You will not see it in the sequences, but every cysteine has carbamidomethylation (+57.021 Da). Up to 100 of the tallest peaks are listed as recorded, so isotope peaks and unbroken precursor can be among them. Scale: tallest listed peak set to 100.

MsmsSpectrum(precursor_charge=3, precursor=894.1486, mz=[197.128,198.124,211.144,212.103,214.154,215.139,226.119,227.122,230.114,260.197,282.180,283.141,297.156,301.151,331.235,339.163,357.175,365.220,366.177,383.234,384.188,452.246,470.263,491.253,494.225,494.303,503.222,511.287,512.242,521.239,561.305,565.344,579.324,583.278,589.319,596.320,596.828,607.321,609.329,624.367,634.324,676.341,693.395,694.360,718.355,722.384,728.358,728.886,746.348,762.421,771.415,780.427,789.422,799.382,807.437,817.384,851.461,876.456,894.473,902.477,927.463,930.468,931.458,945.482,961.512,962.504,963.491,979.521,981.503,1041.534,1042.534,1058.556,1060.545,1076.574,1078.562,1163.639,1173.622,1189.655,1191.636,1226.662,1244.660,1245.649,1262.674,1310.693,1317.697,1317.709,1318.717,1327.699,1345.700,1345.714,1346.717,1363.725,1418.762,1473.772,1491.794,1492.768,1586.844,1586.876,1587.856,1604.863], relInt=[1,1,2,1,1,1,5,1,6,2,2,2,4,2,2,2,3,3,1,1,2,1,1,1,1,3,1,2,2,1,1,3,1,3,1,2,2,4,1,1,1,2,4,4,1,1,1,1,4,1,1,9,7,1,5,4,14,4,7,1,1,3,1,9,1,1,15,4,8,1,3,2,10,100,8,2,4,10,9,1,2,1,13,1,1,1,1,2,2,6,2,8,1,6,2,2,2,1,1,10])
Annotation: y2 = 260.197; y3 = 331.235; y4 = 494.303; y5 = 565.344; y7 = 693.395; y8 = 780.427; y9 = 851.461; y10 = 979.521; y11 = 1076.574; y12 = 1189.655; y13 = 1317.709; y14 = 1418.762; b3 = 357.175; b4 = 470.263; b5 = 607.321; b6 = 694.360; b7 = 807.437; b9 = 981.503; b9^2+ = 491.253; b10 = 1078.562; b11 = 1191.636; b11^2+ = 596.320; b12 = 1262.674; b13 = 1363.725; b14 = 1491.794; b15 = 1604.863; b21^2+ = 1058.556; y8-18 = 762.421; y10-18 = 961.512; y10-17 = 962.504; b3-18 = 339.163; b4-18 = 452.246; b6-18 = 676.341; b7-18 = 789.422; b8-18 = 876.456; b9-18 = 963.491; b10-18 = 1060.545; b11-18 = 1173.622; b12-18 = 1244.660; b13-18 = 1345.714; b14-18 = 1473.772; b15-18 = 1586.844; a2 = 215.139; a5 = 579.324; a11 = 1163.639; internal PQ-28 = 198.124; internal PL = 211.144; internal TQ-18 = 212.103; internal PQ = 226.119; internal TQ = 230.114; internal PLA = 282.180; internal ATQ-18 = 283.141; internal PQA = 297.156; internal ATQ = 301.151; internal PQAS = 384.188; internal PLATQ = 511.287; internal PLATQL = 624.367; internal PQ isotope = 227.122; b11^2+ isotope = 596.828; y13 isotope = 1318.717; b13-18 isotope = 1346.717; b15-18 isotope = 1587.856
Possible peptides:
1. ELNIHSISSPLATQLPQASGAAYALK - secure
Mods: none
Precursor error: +0.3 ppm
Bonds covered: 20 of 25
Protein: 2-oxoisovalerate dehydrogenase subunit alpha (BJF96_g2727, A0A2J8DCG2)
Location: 194-219
Taxon: Verticillium dahliae
Precursor neutral mass: 2679.424 Da
Order not shown by the fragments: E1-N3, G20-A21, L25-K26

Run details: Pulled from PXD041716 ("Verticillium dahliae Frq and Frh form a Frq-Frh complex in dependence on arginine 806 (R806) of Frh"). Sampled organism(s): Verticillium dahliae JR2. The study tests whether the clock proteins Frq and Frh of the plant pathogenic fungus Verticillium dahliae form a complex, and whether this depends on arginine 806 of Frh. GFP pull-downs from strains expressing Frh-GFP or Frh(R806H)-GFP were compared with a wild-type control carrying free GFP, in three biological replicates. Mycelia grown 2 days in simulated xylem medium in light; GFP-trap pull-down; chloroform-methanol extraction; trypsin digestion with RapiGest; StageTip cleanup; LC-MS/MS on Q Exactive HF (HCD); MaxQuant/Perseus label-free analysis. Sample details: strain: JR2; material: mycelium; medium: simulated xylem medium; time: 2 days; extract: GFP pull-down eluate. Digestion enzyme: trypsin. Analysis was carried out on Q Exactive HF. Where isotope peaks gave a fragment's charge, it was converted to its singly charged m/z.